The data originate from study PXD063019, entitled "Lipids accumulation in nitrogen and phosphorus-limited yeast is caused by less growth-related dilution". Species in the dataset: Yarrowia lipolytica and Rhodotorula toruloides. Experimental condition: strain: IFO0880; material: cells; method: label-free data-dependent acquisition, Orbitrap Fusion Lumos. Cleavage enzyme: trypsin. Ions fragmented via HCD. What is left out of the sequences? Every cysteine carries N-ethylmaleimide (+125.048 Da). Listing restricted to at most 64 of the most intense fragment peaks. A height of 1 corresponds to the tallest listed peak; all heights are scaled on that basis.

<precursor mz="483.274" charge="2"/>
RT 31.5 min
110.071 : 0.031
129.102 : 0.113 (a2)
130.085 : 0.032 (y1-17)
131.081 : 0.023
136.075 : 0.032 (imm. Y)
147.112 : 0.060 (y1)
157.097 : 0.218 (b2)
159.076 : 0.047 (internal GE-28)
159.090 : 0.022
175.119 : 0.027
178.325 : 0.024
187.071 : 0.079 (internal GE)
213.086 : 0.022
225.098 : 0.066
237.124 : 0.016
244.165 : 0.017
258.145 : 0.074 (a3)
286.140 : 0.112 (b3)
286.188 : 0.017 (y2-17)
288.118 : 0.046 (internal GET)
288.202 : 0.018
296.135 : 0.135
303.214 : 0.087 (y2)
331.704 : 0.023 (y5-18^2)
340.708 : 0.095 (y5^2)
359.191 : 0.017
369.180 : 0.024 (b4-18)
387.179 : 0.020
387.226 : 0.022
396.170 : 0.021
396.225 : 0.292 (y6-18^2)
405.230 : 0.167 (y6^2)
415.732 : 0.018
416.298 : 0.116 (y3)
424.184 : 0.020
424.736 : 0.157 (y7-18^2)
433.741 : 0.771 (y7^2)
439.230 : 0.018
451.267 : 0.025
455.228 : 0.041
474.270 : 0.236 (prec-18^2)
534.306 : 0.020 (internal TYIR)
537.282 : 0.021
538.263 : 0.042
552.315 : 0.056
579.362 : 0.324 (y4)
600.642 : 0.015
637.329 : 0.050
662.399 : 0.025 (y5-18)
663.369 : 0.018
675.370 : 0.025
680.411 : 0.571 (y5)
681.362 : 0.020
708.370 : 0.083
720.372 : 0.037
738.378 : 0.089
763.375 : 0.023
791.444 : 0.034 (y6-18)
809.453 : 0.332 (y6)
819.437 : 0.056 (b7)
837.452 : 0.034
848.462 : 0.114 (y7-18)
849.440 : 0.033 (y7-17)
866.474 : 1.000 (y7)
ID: VGETYIRK [0.99]
PTMs: none
Formula: C43H72N12O13
Theoretical neutral mass: 964.5342 Da
Precursor neutral mass: 964.533 Da